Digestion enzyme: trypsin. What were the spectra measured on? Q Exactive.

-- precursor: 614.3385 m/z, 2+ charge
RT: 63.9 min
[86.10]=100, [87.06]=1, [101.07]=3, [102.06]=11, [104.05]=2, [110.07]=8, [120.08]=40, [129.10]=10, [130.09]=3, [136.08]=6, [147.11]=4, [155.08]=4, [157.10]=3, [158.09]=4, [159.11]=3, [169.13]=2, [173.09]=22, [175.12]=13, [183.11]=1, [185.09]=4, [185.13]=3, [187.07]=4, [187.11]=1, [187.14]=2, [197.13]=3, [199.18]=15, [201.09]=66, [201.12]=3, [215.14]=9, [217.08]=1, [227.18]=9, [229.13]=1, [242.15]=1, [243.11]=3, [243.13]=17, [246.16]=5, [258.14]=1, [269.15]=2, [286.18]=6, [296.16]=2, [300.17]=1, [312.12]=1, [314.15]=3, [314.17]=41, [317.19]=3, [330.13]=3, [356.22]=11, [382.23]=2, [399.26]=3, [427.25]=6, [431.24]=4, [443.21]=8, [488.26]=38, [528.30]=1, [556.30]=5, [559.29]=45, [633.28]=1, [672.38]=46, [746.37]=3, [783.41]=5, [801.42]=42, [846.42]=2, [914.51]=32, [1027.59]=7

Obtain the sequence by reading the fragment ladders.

The precursor's neutral mass is 1226.662 Da, given m/z 614.3385 and charge 2+.

From the C-terminus, the y series, with water plus one proton (19.018) as its origin:
y1 175.12: +156.10 = R
y3 431.24: +256.12 = perhaps Q + Q
y4 488.26: +57.02 = G
y6 672.38: +184.12 = a gap (could be A + L/I, in either order)
y7 801.42: +129.04 = E
y8 914.51: +113.09 = L/I
Difference between MH+ and the last y ion: 313.16 = an unread stretch

b series, read from the N-terminus, beginning at a proton (1.007):
b2 185.13: +184.12 = a gap (could be A + L/I, in either order)
b3 314.17: +129.04 = E
b4 427.25: +113.08 = L/I
b5 556.30: +129.05 = E

The steps fix {184.12}ELE{184.12}G{256.12}R, where a mass stands for residues that they leave open. Each L may be isoleucine.

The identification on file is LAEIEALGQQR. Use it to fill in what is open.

184.12: LA, 184.121 by calculation
184.12: AL, 184.121 by calculation
256.12: QQ, 256.117 by calculation
The whole peptide comes to 1226.662 Da, against 1226.662 measured.

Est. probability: 95%
Next best: LAEIELAGQQR - 5%
Labelled peaks for the leading candidate:
y1 175.12
y3 431.24
y4 488.26
y6 672.38
y7 801.42
y8 914.51
b2 185.13
b3 314.17
b4 427.25
b5 556.30
y1-NH3 158.09
y7-H2O 783.41
b3-H2O 296.16
a3 286.18
a4 399.26
a5 528.30
int(AE-CO) 173.09
int(AE) 201.09
int(EI-CO) 215.14
int(ALG) 242.15
int(EI) 243.13
int(GQQ) 314.15
int(AEIE) 443.21
L/I immonium 86.10
Q immonium 101.07
E immonium 102.06